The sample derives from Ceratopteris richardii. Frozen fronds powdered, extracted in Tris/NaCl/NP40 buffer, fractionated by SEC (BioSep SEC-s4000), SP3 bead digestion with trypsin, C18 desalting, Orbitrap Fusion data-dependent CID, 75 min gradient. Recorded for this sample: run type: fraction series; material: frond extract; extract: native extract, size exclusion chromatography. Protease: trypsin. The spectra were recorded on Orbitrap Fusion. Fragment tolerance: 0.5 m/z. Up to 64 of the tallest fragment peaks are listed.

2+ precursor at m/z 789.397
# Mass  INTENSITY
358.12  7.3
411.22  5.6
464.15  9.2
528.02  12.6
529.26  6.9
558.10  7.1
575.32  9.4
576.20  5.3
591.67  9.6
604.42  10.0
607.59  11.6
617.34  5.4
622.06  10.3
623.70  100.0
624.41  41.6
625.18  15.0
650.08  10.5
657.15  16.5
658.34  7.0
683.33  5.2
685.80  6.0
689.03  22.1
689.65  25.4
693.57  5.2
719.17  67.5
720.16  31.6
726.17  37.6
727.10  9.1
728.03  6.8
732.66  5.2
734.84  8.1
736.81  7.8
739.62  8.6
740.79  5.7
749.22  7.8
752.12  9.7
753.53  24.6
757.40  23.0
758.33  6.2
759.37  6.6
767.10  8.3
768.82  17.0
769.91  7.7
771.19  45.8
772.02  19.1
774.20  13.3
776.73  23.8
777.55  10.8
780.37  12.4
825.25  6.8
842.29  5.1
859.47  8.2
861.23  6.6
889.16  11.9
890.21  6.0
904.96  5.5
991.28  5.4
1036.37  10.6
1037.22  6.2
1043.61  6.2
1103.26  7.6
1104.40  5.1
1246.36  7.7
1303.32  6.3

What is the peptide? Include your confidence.
- ISMPIM(ox)VAPTAM(ox)QR	99%

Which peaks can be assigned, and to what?
623.70 = y11^2 | 719.17 = y6 | 720.16 = y6 isotope | 689.03 = b6 | 780.37 = prec-H2O^2 | 889.16 = y8 | 1036.37 = y9 | 622.06 = y5 | 575.32 = y10^2 | 859.47 = b8 | 1246.36 = y11 | 1037.22 = y9 isotope | 890.21 = y8 isotope | 411.22 = b4-H2O | 732.66 = y13^2

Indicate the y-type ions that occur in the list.
y5, y6, y8, y9, y10, y11 and y13.